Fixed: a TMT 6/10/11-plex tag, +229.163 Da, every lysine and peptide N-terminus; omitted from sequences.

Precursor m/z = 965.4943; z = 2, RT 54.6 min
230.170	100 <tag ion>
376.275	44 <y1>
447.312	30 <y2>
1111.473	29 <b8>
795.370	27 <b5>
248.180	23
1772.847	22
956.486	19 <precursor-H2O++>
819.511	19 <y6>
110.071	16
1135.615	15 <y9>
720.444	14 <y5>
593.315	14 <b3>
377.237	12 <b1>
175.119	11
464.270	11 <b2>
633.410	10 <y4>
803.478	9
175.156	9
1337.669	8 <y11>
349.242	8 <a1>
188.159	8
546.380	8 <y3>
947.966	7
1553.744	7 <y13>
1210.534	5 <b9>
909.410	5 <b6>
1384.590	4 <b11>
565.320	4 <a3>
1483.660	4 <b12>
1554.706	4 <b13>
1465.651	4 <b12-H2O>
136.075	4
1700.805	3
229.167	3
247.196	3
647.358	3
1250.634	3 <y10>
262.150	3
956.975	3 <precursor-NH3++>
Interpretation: FSESDNSDVSSVAK (confidence 0.99)
Cleavages seen: 12 of 13
Protein: EF-hand calcium-binding domain-containing protein, putative (PF3D7_1463900, Q8IKJ8)
Taxon: Plasmodium falciparum
Termini: one end was not made by the enzyme

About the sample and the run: The analysed material came from Plasmodium falciparum. Recorded for this sample: material: schizont-infected erythrocytes; genotype: PfAIP-2xFKBP-GFP with mCherry-FRB-BirA* ligase; extract: streptavidin enrichment of biotinylated proteins; method: TMT labelling, nanoLC-MS/MS Q Exactive Plus, positive DDA; mixed samples: rapalog-treated and untreated. The protease here was trypsin.